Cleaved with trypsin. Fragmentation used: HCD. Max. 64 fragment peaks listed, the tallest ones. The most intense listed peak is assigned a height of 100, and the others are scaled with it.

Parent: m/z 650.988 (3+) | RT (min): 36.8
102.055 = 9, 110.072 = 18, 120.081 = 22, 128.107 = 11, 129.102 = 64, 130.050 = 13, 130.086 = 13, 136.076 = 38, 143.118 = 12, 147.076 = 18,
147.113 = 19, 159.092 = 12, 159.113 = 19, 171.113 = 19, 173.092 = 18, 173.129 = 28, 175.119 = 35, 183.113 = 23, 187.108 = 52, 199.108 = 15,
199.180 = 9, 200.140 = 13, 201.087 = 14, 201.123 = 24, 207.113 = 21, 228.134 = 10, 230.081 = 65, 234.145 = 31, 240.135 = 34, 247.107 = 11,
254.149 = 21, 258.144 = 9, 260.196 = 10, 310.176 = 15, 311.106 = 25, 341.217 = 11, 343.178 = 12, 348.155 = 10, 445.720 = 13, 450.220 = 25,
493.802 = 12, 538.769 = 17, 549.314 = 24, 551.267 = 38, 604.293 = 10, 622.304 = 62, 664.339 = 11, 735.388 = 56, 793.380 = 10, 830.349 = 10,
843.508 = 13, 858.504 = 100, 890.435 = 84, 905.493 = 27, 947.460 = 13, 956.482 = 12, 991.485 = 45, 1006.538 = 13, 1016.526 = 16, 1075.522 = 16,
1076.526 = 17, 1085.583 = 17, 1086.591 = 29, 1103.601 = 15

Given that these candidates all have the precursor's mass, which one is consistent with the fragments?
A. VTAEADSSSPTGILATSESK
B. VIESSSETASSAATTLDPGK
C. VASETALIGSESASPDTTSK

A.

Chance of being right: 99%
Marked peaks: 102.055: E immonium | 129.102: y1-H2O | 130.086: y1-NH3 | 147.113: y1 | 173.092: y3-H2O^2+ | 173.129: a2 | 183.113: b2-H2O | 201.123: b2 | 234.145: y2 | 254.149: b3-H2O | 450.220: y4 | 551.267: y5 | 604.293: y6-H2O | 622.304: y6 | 735.388: y7 | 830.349: b9-H2O | 905.493: y9 | 1006.538: y10 | 1085.583: y11-H2O | 1103.601: y11